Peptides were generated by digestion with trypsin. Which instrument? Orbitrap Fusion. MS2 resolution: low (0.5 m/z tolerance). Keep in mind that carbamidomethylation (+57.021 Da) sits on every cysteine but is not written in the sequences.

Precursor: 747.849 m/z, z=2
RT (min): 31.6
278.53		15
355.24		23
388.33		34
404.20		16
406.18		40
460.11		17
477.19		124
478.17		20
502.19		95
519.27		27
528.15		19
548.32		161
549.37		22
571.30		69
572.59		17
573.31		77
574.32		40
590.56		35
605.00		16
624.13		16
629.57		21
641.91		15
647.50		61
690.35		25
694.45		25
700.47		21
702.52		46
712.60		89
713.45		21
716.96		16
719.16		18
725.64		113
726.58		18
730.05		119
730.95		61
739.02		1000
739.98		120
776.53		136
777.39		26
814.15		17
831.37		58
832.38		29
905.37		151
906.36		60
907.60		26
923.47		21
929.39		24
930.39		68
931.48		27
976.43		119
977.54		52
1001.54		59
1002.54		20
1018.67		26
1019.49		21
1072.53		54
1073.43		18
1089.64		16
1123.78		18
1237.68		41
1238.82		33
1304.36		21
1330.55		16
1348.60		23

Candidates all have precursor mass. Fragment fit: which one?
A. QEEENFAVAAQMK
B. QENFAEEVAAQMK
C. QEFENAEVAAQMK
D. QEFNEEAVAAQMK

B.

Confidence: very high
Marked peaks: b3-17 = 355.24, y3-18 = 388.33, y3 = 406.18, y4 = 477.19, y4 iso1 = 478.17, b4-17 = 502.19, b4 = 519.27, y5 = 548.32, y5 iso1 = 549.37, b5-17 = 573.31, y6 = 647.50, precursor-18^2 = 739.02, y7 = 776.53, y7 iso1 = 777.39, b7-17 = 831.37, b7-17 iso1 = 832.38, y8 = 905.37, y8 iso1 = 906.36, b8-18 = 929.39, b8-17 = 930.39, b8-17 iso1 = 931.48, y9 = 976.43, y9 iso1 = 977.54, b9-17 = 1001.54, b9-17 iso1 = 1002.54, b10-17 = 1072.53, b10-17 iso1 = 1073.43, y11 = 1237.68, y11 iso1 = 1238.82